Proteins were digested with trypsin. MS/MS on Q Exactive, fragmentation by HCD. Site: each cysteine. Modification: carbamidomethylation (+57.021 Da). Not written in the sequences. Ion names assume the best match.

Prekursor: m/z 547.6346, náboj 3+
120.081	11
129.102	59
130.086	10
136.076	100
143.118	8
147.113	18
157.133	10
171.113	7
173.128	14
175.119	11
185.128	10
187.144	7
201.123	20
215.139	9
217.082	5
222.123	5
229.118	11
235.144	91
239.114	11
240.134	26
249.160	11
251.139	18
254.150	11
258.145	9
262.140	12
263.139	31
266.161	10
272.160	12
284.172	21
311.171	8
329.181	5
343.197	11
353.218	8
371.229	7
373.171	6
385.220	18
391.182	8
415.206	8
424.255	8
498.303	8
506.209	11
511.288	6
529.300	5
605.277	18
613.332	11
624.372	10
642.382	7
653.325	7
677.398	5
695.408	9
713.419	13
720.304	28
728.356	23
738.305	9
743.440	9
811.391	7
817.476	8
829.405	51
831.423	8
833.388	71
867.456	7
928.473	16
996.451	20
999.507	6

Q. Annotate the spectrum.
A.
147.113 y1
284.172 y2
385.220 y3
498.303 y4
613.332 y5
728.356 y6
829.405 y7
415.206 y7++
928.473 y8
999.507 y9
258.145 b2
371.229 b3
529.300 b5
642.382 b6
713.419 b7
129.102 y1-H2O
130.086 y1-NH3
266.161 y2-H2O
811.391 y7-H2O
240.134 b2-H2O
353.218 b3-H2O
424.255 b4-H2O
511.288 b5-H2O
624.372 b6-H2O
695.408 b7-H2O
254.150 int(IAS-H2O)
272.160 int(IAS)
343.197 int(ASLA)

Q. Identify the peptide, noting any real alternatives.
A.
* EKIASLAVTDDITHK (prob. 99%)

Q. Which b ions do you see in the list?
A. b2, b3, b5, b6 and b7.

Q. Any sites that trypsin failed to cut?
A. Total missed: 1 (after K2).

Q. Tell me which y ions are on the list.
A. y1, y2, y3, y4, y5, y6, y7, y8 and y9.